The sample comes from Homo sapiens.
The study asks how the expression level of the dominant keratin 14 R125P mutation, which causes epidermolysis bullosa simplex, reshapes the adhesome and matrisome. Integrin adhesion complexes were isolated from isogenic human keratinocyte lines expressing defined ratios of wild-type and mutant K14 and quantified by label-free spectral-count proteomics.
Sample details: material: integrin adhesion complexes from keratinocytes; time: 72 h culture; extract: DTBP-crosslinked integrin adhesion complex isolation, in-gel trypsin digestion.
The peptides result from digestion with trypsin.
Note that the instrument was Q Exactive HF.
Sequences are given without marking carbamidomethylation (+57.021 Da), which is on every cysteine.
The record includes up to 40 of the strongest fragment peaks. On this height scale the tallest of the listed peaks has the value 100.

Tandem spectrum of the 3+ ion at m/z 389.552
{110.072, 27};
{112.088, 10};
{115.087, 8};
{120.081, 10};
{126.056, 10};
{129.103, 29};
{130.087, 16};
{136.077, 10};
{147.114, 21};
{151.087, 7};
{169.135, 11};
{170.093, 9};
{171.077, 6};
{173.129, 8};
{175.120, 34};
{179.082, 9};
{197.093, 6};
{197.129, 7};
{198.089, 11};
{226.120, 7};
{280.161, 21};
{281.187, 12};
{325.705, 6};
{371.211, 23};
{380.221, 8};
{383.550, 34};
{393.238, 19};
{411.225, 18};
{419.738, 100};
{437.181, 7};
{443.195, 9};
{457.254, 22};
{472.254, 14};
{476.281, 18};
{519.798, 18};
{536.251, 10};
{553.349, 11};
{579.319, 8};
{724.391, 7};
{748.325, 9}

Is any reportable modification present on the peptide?
Nope.

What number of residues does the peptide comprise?
10 residues in total.

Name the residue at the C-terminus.
Arginine (R).

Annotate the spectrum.
y1	175.12
y4	457.25
y6^2	371.21
y7^2	419.74
y7^3	280.16
y8^2	476.28
y9^2	519.80
y6-NH3	724.39
y7-NH3^2	411.23
b2-H2O	198.09
precursor-H2O^3	383.55
PQ internal	226.12
Imm-R-NH3	112.09

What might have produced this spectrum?
QSLPQRPNAR [99%]